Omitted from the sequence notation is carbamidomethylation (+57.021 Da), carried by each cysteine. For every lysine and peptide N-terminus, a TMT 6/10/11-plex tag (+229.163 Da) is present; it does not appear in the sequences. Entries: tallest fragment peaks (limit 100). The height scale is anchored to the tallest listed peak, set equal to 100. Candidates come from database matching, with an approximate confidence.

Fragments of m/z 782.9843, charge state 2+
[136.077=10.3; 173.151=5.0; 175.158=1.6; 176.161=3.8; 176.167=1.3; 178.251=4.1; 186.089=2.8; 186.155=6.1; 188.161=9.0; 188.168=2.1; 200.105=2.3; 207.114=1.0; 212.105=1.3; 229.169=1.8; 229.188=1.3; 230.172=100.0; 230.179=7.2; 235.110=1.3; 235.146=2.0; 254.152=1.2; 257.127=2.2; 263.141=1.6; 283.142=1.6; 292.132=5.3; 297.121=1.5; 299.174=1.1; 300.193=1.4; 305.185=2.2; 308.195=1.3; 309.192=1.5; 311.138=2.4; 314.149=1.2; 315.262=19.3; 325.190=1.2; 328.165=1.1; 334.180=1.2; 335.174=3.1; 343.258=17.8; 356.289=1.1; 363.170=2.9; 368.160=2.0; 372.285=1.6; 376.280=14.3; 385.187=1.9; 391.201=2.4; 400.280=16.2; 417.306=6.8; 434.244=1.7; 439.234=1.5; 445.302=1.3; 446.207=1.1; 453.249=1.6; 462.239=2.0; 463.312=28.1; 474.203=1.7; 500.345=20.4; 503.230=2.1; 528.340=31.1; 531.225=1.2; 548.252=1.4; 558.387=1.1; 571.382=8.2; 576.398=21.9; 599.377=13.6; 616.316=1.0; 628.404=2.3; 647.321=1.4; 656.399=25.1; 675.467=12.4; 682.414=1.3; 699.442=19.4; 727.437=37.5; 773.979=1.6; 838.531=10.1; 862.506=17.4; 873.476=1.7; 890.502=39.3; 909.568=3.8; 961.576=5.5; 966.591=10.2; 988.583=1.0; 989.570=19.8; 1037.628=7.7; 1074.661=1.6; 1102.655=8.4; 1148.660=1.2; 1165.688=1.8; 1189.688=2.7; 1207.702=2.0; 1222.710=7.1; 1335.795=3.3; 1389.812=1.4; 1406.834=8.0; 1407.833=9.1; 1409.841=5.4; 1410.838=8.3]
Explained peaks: y1 +K at 376.280, y2 +S at 463.312, y3 +L at 576.398, y4 +V at 675.467, y5 +Y at 838.531, y6 +A at 909.568, y7 +G at 966.591, y8 +A at 1037.628, y9 +Q at 1165.688, y10 +G at 1222.710, b1 +L at 343.258, b2 +G at 400.280, b3 +Q at 528.340, b4 +A at 599.377, b5 +G at 656.399, b6 +A at 727.437, b7 +Y at 890.502, b8 +V at 989.570, b9 +L at 1102.655, b10 +S at 1189.688, y2-18 at 445.302, y3-18 at 558.387, y9-17 at 1148.660, b7-17 at 873.476, a1 at 315.262, a2 at 372.285, a3 at 500.345, a4 at 571.382, a5 at 628.404, a6 at 699.442, a7 at 862.506, a8 at 961.576, a9 at 1074.661, p-18^2 at 773.979, internal GQ at 186.089, internal QA at 200.105, internal AY-28 at 207.114, internal AY at 235.110, internal YV-28 at 235.146, internal GQA at 257.127, internal YV at 263.141, internal GAY at 292.132, internal VLS at 300.193, internal GQAG at 314.149, internal QAGA at 328.165, internal AYV at 334.180, internal AGAY at 363.170, internal GAYV at 391.201, immonium Y at 136.077, tag ion at 230.172
Matches:
1) LGQAGAYVLSK [99%]
Modifications: only the fixed ones
Molecular formula: C66[13C]8H123N15[15N]2O19
From protein: Phosphoglucosamine mutase (glmM, Q24NW7)
Protein positions: 26-36

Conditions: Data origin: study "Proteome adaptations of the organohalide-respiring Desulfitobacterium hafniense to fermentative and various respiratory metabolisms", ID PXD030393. The sample was taken from Desulfitobacterium hafniense DCB-2. Experimental condition: strain: DCB-2; material: cells; extract: OFF-Gel peptide fraction; fraction: 12. Peptides were produced with trypsin as the protease. The mass spectrometer used was Orbitrap Fusion Lumos, with HCD as the fragmentation method.